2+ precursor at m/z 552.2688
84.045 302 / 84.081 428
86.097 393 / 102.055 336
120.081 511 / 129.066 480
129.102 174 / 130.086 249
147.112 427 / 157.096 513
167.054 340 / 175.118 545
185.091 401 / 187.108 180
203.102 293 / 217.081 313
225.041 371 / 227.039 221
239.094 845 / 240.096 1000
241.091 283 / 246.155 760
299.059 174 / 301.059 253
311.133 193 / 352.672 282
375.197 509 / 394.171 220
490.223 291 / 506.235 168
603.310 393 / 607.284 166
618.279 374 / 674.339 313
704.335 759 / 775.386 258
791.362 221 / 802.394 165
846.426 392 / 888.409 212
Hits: {"EQATALDEAR": "confident"}
Monoisotopic mass: 1102.5255 Da | Intensity explained: 39% | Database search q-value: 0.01 | Neutral mass: 1102.523 Da
Matched peaks: imm(E-H2O) = 84.045 | imm(L/I) = 86.097 | a1 = 102.055 | y1 = 175.118 | b2-H2O = 240.096 | y2 = 246.155 | b3-H2O = 311.133 | y3 = 375.197 | y4 = 490.223 | y5 = 603.310 | y6 = 674.339 | y7 = 775.386 | y8 = 846.426

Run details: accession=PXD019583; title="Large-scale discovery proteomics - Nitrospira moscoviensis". The origin of the sample is Nitrospira moscoviensis. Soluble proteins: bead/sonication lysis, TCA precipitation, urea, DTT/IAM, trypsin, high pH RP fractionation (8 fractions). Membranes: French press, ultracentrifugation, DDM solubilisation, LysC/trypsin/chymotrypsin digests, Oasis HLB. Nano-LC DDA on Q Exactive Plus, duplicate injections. Sample conditions: run type: fraction series; strain: M-1; genome: NZ_CP011801.1; material: cells; medium: NOB mineral salts medium with nitrite; setting: membrane bioreactor, steady state; extract: soluble protein fraction, high pH reversed-phase fractionated; fraction: high pH fraction 1. Proteolytic enzyme: trypsin.